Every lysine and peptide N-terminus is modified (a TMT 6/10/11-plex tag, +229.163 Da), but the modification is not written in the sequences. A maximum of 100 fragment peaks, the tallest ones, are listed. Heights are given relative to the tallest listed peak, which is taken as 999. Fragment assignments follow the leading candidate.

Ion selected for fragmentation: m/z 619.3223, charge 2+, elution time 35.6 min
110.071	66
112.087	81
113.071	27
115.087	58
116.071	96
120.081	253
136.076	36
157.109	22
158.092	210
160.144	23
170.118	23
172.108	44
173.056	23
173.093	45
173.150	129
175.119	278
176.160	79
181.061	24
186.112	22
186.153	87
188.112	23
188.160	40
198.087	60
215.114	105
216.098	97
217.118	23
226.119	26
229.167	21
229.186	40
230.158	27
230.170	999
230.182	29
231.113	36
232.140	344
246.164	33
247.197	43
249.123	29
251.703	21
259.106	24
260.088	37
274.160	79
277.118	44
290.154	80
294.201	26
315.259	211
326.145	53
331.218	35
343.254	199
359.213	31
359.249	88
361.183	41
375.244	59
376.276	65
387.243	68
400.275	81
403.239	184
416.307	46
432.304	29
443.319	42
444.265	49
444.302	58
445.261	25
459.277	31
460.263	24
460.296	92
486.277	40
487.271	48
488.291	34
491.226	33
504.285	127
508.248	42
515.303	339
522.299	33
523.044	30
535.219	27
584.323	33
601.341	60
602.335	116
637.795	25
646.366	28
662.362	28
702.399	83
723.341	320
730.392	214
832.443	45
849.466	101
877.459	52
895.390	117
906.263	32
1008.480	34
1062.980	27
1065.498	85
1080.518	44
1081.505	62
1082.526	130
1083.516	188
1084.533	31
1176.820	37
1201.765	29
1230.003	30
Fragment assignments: {"175.119": "y1 +R", "232.140": "y2 +G", "361.183": "y3 +E", "508.248": "y4 +F", "723.341": "y6 +SQ", "895.390": "y8 +GD", "343.254": "b1 +I", "400.275": "b2 +G", "515.303": "b3 +D", "602.335": "b4 +S", "730.392": "b5 +Q", "877.459": "b6 +F", "157.109": "y1-H2O", "158.092": "y1-NH3", "215.114": "y2-NH3", "491.226": "y4-NH3", "584.323": "b4-H2O", "315.259": "a1", "702.399": "a5", "849.466": "a6", "260.088": "GDS internal", "112.087": "imm R-NH3", "120.081": "imm F", "230.170": "cleaved tag"}
Best candidate: IGDSQFEGR, near certain, 99%
Mods: only the fixed ones | Chemical formula: C50[13C]4H85N14[15N]O18 | Precursor mass error: -0.1 ppm | Cleavages seen: 8 of 8 | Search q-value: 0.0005 | Protein match: Eukaryotic translation initiation factor isoform 4G-1 (KIW84_040287, A0A9D4X4U4) | Location: 61-69 | Protein's organism: Pisum sativum | Measured neutral mass: 1236.630 Da | Order taken from the database: none

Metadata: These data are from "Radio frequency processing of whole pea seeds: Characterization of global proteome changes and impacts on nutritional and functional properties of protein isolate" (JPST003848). In terms of species, the sample is from Lathyrus oleraceus subsp. oleraceus. Experimental condition: material: seed protein isolate. Enzyme: trypsin. Instrument used: Q Exactive. Fragmentation used: HCD.